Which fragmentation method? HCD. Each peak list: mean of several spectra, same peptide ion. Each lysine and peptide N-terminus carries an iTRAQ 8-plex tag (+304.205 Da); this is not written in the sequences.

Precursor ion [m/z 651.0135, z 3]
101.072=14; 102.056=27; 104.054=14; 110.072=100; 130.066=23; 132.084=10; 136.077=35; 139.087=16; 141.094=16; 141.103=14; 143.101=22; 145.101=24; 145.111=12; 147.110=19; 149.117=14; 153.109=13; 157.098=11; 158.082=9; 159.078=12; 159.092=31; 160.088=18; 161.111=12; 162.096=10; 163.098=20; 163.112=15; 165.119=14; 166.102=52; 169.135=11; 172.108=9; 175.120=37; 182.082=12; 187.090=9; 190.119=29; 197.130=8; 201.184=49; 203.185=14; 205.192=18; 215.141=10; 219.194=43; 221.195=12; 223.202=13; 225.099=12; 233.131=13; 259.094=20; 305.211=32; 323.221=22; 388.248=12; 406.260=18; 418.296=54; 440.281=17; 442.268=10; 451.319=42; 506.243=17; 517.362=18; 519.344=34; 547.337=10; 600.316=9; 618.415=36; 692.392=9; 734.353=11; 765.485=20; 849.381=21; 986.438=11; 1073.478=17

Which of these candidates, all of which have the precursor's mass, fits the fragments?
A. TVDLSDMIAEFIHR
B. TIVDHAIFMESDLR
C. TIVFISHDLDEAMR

The peptide is TIVFISHDLDEAMR (C).

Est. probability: 99%
What each peak is:
175.120,y1
506.243,y4
734.353,y6
849.381,y7
986.438,y8
1073.478,y9
406.260,b1
519.344,b2
618.415,b3
765.485,b4
102.056,imm(E)
104.054,imm(M)
110.072,imm(H)
305.211,whole tag